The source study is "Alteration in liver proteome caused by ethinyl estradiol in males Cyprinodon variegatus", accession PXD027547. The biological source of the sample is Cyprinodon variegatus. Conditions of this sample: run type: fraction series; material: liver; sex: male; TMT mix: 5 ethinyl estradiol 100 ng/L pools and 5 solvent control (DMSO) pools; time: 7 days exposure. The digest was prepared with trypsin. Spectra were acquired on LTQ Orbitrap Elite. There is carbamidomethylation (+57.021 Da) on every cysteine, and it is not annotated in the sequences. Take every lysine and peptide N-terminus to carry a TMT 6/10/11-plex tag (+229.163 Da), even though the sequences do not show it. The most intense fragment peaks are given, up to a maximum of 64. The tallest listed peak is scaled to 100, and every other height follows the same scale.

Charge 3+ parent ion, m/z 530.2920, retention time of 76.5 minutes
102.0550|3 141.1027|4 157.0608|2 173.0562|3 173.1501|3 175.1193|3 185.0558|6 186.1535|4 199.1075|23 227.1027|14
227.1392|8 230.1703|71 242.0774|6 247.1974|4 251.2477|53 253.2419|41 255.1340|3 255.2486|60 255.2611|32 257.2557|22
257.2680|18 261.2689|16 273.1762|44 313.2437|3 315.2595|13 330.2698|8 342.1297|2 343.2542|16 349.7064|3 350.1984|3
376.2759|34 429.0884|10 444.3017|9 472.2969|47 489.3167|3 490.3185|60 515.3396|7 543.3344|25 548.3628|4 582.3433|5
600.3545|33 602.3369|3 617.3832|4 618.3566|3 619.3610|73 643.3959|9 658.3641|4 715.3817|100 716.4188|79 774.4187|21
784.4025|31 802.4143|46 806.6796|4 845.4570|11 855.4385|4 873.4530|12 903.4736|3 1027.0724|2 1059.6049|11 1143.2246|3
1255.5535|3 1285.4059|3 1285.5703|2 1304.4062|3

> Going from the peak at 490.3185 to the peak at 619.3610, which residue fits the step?
The match is glutamate (E): gap 129.0425, residue mass 129.0426.

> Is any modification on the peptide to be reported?
Negative.

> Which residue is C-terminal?
K, lysine.

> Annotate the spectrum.
  376.2759 y1 +K
  490.3185 y2 +N
  619.3610 y3 +E
  716.4188 y4 +P
  343.2542 b1 +L
  472.2969 b2 +E
  543.3344 b3 +A
  600.3545 b4 +G
  715.3817 b5 +D
  802.4143 b6 +S
  873.4530 b7 +A
  602.3369 y3-NH3
  349.7064 y4-H2O++
  350.1984 y4-NH3++
  582.3433 b4-H2O
  784.4025 b6-H2O
  855.4385 b7-H2O
  315.2595 a1
  444.3017 a2
  515.3396 a3
  774.4187 a6
  845.4570 a7
  173.0562 int(GD)
  199.1075 int(PE-CO)
  227.1027 int(PE)
  102.0550 E immonium
  230.1703 cleaved tag

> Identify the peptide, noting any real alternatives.
LEAGDSAPENK
ID confidence: almost certain, 99%

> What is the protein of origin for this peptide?
NADH dehydrogenase [ubiquinone] iron-sulfur protein 3, mitochondrial (A0A3Q2DSV9), residues 252 to 262.